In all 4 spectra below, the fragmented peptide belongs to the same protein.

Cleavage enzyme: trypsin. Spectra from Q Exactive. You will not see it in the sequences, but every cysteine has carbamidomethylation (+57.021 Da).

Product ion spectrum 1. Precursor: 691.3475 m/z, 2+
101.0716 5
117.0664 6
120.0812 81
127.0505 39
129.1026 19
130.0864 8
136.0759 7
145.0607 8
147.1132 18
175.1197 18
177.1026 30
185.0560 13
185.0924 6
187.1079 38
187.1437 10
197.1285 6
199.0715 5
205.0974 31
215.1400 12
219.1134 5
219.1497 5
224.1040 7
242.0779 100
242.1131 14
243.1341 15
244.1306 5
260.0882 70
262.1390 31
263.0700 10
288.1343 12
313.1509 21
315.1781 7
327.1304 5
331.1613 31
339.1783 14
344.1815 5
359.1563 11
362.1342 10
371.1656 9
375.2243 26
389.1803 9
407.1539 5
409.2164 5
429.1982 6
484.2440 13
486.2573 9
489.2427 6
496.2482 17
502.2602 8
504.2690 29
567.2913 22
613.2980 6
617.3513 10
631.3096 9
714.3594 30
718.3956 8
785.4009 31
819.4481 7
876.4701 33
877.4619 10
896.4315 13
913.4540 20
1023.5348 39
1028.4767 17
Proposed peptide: GSDVFGTTIEIDK
ID confidence: secure
What each peak is:
a2 117.0664
imm. F 120.0812
b2-H2O 127.0505
y1-H2O 129.1026
y1-NH3 130.0864
b2 145.0607
y1 147.1132
int(TI-CO) 187.1437
int(TI-H2O) 197.1285
int(TI) 215.1400
b3-H2O 242.0779
int(IE) 243.1341
y2-H2O 244.1306
b3 260.0882
y2 262.1390
a4 331.1613
int(TIE) 344.1815
b4 359.1563
y3 375.2243
y4-H2O 486.2573
y4 504.2690
y5 617.3513
y6 718.3956
y7 819.4481
y8 876.4701
y9 1023.5348
Probable co-eluting peptide: GFM[Oxidation]DQAFASFSR (2+), giving y1 175.1197, b2 205.0974, y4 496.2482, y5 567.2913, y6 714.3594, y8 913.4540, y9 1028.4767

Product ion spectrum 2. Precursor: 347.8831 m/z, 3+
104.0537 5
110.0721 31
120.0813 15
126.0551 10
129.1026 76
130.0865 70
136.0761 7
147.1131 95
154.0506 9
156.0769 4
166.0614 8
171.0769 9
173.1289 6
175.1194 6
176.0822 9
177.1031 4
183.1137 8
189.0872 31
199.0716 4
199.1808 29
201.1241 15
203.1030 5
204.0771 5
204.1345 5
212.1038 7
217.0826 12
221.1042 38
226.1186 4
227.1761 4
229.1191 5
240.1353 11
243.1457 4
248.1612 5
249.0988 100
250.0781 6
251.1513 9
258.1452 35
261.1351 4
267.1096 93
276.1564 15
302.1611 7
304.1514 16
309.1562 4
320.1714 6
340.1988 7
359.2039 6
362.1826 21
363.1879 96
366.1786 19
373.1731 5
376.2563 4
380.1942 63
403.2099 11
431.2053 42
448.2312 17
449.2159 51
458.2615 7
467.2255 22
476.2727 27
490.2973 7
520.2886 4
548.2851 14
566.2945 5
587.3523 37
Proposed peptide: LIIDPNKTK
ID confidence: secure
What each peak is:
y1-H2O 129.1026
y1-NH3 130.0865
y1 147.1131
a2 199.1808
b2 227.1761
y2 248.1612
y3 376.2563
y4 490.2973
y5 587.3523

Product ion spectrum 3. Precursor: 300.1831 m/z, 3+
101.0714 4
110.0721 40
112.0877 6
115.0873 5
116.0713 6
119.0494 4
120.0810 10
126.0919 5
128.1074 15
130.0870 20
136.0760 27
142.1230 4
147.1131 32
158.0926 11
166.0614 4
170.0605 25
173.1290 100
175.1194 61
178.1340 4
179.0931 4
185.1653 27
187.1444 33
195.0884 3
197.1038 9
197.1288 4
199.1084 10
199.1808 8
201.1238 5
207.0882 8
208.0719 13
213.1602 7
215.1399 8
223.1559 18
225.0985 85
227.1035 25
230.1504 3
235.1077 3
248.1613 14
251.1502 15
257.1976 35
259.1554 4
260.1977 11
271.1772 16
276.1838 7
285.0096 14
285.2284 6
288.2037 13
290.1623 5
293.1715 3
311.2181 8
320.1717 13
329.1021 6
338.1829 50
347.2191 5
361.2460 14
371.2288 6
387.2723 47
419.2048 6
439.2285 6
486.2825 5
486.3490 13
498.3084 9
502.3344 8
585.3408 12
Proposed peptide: SLISHITK
ID confidence: secure
What each peak is:
imm. H 110.0721
y2-NH3(2+) 116.0713
y1-NH3 130.0870
y1 147.1131
a2 173.1290
b2 201.1238
y2-H2O 230.1504
y2 248.1613
y5(2+) 293.1715
int(ISH-H2O) 320.1717
int(ISH) 338.1829
y3 361.2460
int(SHIT) 439.2285
y4 498.3084
y5 585.3408

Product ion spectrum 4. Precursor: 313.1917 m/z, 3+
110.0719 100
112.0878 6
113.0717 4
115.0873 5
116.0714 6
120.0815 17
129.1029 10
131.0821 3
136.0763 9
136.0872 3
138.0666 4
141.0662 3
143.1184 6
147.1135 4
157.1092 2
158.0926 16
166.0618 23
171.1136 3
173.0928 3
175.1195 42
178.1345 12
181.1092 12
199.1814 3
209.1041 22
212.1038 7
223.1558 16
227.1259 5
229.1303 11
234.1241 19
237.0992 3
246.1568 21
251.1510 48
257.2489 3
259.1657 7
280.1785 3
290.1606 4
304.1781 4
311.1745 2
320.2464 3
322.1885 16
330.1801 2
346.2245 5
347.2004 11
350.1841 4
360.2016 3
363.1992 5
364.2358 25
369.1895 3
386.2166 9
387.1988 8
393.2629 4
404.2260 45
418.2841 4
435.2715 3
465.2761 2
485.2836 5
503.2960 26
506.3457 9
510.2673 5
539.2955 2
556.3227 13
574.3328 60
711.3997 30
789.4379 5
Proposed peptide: LLHAVGTAR
ID confidence: secure
What each peak is:
imm. H 110.0719
imm. R-NH3 112.0878
int(AV-CO) 143.1184
y1-H2O 157.1092
y1-NH3 158.0926
int(AV) 171.1136
int(TA) 173.0928
y1 175.1195
int(HA-CO) 181.1092
a2 199.1814
int(HA) 209.1041
int(LH-CO) 223.1558
y2-NH3 229.1303
y2 246.1568
int(LH) 251.1510
int(LHA) 322.1885
y3-NH3 330.1801
b3-H2O 346.2245
y3 347.2004
b3 364.2358
y4-H2O 386.2166
y4-NH3 387.1988
y4 404.2260
b4 435.2715
y5-H2O 485.2836
y5 503.2960
y6-H2O 556.3227
y6 574.3328

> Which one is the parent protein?
Flagellar Assembly Protein A N-terminal region domain-containing protein (HMPREF9195_01537, A0AA87NLS8, Treponema medium).

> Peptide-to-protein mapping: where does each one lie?
LIIDPNKTK (84-92), SLISHITK (161-168), LLHAVGTAR (181-189), GSDVFGTTIEIDK (402-414).

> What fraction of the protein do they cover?
5% coverage, from 39 of 733 residues.